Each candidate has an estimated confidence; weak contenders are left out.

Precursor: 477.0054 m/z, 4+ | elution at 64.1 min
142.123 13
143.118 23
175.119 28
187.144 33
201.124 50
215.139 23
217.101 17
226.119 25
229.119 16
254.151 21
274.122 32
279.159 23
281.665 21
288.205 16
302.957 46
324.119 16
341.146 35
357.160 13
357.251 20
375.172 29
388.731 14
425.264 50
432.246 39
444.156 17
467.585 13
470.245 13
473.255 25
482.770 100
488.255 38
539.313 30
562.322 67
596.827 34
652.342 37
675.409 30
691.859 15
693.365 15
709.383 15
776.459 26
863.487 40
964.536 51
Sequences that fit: {"LTGICPQDITSTLHHLR": "near certain, 99%"}
Calculated mass: 1903.9938 Da
Share of listed intensity explained: 83%
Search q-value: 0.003
Taxon: Homo sapiens
Fragment annotation: 175.119 (y1+), 288.205 (y2+), 425.264 (y3+), 562.322 (y4+), 281.665 (y4++), 675.409 (y5+), 776.459 (y6+), 388.731 (y6++), 863.487 (y7+), 432.246 (y7++), 964.536 (y8+), 482.770 (y8++), 539.313 (y9++), 596.827 (y10++), 709.383 (y12++), 473.255 (y12+++), 215.139 (b2+), 488.255 (b5+), 652.342 (y11-NH3++), 254.151 (b3-H2O+), 470.245 (b5-H2O+), 187.144 (a2+), 201.124 (int DI-CO), 217.101 (int IC), 226.119 (int PQ), 229.119 (int DI), 274.122 (int GIC), 341.146 (int PQD), 375.172 (int TGIC), 444.156 (int CPQD)

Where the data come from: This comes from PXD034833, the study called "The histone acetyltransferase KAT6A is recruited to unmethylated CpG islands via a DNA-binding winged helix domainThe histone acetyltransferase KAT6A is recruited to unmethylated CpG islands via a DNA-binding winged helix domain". The sample was sourced from Homo sapiens. Conditions of this sample: strain: HEK293; material: cells; extract: FLAG immunoprecipitation. The digest was prepared with trypsin. Fragmentation was carried out by HCD, with Q Exactive HF as the instrument.